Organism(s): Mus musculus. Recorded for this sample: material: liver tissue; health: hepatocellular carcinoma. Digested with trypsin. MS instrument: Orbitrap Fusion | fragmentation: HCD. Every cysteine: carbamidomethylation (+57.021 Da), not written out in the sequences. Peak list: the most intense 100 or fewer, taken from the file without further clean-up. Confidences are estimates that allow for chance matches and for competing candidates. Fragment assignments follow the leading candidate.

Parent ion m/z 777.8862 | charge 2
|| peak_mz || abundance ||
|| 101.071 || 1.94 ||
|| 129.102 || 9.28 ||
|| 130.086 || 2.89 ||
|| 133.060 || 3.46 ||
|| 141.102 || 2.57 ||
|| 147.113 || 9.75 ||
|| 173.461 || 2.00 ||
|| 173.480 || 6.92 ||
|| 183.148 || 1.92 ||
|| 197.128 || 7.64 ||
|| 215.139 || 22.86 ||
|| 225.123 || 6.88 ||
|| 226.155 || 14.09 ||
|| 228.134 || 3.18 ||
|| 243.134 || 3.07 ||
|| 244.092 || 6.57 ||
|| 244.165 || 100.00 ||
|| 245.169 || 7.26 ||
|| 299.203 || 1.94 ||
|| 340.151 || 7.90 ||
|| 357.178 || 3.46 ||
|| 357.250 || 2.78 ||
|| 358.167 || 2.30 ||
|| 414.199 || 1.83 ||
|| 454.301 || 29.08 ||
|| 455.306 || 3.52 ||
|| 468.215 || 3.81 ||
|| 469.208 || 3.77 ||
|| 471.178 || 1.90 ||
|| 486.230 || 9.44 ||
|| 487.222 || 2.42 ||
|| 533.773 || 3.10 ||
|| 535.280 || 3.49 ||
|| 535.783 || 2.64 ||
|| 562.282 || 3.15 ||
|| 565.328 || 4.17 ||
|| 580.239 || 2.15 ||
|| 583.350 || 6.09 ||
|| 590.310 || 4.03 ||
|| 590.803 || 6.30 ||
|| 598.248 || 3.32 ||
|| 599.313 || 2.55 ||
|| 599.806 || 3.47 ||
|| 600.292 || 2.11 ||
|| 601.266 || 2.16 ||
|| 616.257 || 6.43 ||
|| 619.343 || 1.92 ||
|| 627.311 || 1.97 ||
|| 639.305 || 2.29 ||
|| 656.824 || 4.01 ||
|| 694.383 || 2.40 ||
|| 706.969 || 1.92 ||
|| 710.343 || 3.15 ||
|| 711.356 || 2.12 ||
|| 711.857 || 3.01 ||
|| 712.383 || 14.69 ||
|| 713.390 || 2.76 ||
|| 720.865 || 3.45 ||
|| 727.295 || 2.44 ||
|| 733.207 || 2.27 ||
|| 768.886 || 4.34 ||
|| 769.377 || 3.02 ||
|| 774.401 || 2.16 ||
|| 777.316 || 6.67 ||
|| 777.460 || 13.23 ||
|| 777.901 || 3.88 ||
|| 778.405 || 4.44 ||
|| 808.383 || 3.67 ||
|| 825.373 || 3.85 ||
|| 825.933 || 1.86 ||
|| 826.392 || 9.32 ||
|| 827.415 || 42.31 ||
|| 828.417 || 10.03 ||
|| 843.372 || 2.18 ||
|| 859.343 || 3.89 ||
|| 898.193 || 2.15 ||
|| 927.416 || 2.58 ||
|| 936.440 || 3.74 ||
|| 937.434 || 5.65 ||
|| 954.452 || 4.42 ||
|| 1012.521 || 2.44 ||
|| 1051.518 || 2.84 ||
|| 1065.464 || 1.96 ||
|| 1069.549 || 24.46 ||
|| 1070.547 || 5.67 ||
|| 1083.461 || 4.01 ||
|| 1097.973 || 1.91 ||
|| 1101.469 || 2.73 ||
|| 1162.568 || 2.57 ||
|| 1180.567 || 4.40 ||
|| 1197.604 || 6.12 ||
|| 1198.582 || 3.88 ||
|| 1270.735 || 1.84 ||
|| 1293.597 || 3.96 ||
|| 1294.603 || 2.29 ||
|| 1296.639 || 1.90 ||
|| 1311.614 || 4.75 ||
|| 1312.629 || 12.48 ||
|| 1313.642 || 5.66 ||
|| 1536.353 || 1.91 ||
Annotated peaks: y1 (147.11) | y2 (244.17) | y3 (357.25) | y4 (454.30) | y5 (583.35) | y6 (712.38) | y7 (827.42) | y8 (1069.55) | y8^2 (535.28) | y9 (1197.60) | y9^2 (599.31) | y10 (1312.63) | y10^2 (656.82) | b2 (243.13) | b3 (358.17) | b6 (843.37) | b8 (1101.47) | b10 (1311.61) | y1-18 (129.10) | y1-17 (130.09) | y2-18 (226.16) | y5-18 (565.33) | y6-18 (694.38) | y9-17 (1180.57) | y9-18^2 (590.31) | y9-17^2 (590.80) | b2-18 (225.12) | b3-18 (340.15) | b4-18 (468.22) | b5-18 (710.34) | b6-18 (825.37) | b8-18 (1083.46) | b10-18 (1293.60) | a2 (215.14) | precursor-18^2 (768.89) | precursor-17^2 (769.38) | internal DQ (244.09) | internal LDQ (357.18) | internal DQK[+114.0429] (486.23) | internal K[+114.0429]DEE (616.26) | immonium Q (101.07) | y2 iso1 (245.17) | y4 iso1 (455.31) | y8^2 iso1 (535.78) | y6 iso1 (713.39) | y7 iso1 (828.42) | y8 iso1 (1070.55) | b10-18 iso1 (1294.60) | y10 iso1 (1313.64)
Ranked matches:
* ELDQK[+114.0429]DEEPLPK (confidence 0.99)
Formula: C66H107N17O26
Monoisotopic mass: 1553.7573 Da
Matched intensity: 73%
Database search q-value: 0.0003
From protein: Monocarboxylate transporter 12 (Slc16a12, Q8BGC3)
Residues: 467-478